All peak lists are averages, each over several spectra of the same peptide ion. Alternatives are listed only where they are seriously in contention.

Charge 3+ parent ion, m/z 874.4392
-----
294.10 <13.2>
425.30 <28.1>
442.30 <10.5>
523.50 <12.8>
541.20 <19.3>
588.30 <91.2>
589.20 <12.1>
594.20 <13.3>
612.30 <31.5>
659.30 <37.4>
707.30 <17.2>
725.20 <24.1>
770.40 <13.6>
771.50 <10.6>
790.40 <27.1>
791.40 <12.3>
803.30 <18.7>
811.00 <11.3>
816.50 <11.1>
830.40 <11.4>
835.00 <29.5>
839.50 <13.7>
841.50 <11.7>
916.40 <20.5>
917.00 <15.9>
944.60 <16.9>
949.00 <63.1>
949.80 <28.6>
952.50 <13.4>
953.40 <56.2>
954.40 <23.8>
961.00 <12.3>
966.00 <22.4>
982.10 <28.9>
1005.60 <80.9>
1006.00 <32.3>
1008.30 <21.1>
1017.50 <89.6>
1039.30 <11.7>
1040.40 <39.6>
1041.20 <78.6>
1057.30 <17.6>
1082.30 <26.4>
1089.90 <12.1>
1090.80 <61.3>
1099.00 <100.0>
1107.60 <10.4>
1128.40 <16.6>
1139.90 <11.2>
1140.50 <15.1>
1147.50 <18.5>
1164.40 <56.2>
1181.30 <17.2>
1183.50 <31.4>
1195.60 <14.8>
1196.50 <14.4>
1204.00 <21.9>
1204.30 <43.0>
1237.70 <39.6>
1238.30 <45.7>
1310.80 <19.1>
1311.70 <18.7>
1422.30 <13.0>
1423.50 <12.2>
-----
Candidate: TIQVVAINDPFIDLEYMAYMFK
Confidence in the match: 99%
Close rivals: none found
Monoisotopic mass: 2620.2957 Da
Matched intensity: 63%
Bonds covered: 17 of 21
Protein match: Glyceraldehyde-3-phosphate dehydrogenase 1 (tdh1, P78958)
Organism: Schizosaccharomyces pombe
Stretches of unproven order: T1-I2, D9-I12
Ion assignments:
m/z 294.10: y(2)
m/z 425.30: y(3) or b(4)-NH3
m/z 442.30: b(4)
m/z 541.20: b(5)
m/z 588.30: y(4)
m/z 589.20: y(4) isotope
m/z 612.30: b(6)
m/z 659.30: y(5)
m/z 770.40: b(14)^2
m/z 790.40: y(6)
m/z 791.40: y(6) isotope
m/z 839.50: b(8)
m/z 916.40: b(16)^2
m/z 949.00: y(15)^2
m/z 953.40: y(7)
m/z 982.10: b(17)^2
m/z 1005.60: y(16)^2
m/z 1017.50: b(18)^2
m/z 1041.20: y(17)^2
m/z 1082.30: y(8)
m/z 1090.80: y(18)^2
m/z 1099.00: b(19)^2
m/z 1140.50: y(19)^2
m/z 1164.40: b(20)^2
m/z 1195.60: y(9)
m/z 1204.30: y(20)^2
m/z 1238.30: b(21)^2
m/z 1310.80: y(10)

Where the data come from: Organism: Schizosaccharomyces pombe. MS2 fragmentation method: CID. Fragment masses are of low resolution, good to about 0.5 m/z.